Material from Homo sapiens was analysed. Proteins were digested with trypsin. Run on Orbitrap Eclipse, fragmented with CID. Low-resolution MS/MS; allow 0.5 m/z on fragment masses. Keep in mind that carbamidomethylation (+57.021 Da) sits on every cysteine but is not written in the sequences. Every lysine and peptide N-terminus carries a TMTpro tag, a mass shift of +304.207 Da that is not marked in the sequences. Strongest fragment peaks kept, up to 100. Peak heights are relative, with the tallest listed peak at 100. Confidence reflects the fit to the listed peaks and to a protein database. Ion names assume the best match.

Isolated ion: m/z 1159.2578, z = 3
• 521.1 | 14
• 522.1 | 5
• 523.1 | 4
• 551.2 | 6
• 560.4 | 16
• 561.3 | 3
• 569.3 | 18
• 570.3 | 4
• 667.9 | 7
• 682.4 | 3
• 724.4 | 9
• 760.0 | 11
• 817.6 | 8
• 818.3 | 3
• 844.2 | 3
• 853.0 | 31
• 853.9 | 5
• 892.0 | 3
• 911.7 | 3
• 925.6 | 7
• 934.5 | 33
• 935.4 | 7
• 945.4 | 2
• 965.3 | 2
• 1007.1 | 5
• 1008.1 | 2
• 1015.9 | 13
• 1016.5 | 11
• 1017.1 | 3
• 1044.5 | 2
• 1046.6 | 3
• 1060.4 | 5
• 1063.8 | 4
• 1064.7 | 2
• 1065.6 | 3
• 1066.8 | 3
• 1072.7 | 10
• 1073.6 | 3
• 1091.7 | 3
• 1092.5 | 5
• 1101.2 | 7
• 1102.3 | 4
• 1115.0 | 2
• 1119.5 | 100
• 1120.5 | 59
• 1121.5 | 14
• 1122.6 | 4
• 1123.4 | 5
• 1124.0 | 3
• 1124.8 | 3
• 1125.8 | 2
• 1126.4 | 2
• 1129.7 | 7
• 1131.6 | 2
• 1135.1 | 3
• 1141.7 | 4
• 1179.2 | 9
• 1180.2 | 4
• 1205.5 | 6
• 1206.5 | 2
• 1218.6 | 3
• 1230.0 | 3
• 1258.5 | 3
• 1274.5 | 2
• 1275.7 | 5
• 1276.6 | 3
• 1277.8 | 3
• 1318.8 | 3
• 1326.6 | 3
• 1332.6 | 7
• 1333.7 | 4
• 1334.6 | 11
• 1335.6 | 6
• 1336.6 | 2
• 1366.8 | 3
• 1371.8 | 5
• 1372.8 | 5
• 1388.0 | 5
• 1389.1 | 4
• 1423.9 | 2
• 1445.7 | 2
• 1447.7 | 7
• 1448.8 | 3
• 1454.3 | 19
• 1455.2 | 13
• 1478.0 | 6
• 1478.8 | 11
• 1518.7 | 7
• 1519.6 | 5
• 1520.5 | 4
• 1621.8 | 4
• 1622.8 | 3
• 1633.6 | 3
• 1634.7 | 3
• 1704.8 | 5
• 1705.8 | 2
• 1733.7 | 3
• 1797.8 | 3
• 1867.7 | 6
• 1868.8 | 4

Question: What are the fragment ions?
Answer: 569.3 = y5, 682.4 = y6, 1119.5 = y10, 560.4 = y10++, 1218.6 = y11, 1275.7 = y12, 1332.6 = y13, 1092.5 = b7, 1205.5 = b8, 1334.6 = b9, 1447.7 = b10, 724.4 = b10++, 1518.7 = b11, 760.0 = b11++, 1633.6 = b12, 1704.8 = b13, 853.0 = b13++, 1867.7 = b14, 934.5 = b14++, 1015.9 = b15++, 1072.7 = b16++, 1179.2 = b19++, 1454.3 = b24++, 570.3 = y5 M+1, 1120.5 = y10 M+1, 1206.5 = b8 M+1, 1276.6 = y12 M+1, 1335.6 = b9 M+1, 1448.8 = b10 M+1, 1519.6 = b11 M+1, 1634.7 = b12 M+1, 1705.8 = b13 M+1, 1868.8 = b14 M+1

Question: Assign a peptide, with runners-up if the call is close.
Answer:
- SVEQDNDLELADAYYLGGVPPDQLPPSLR | 99%

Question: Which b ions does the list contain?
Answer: b7, b8, b9, b10, b11, b12, b13, b14, b15, b16, b19 and b24.

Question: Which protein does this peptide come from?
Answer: Laminin subunit alpha-5 (LAMA5, O15230), residues 3050 to 3078.

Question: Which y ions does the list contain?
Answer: y5, y6, y10, y11, y12 and y13.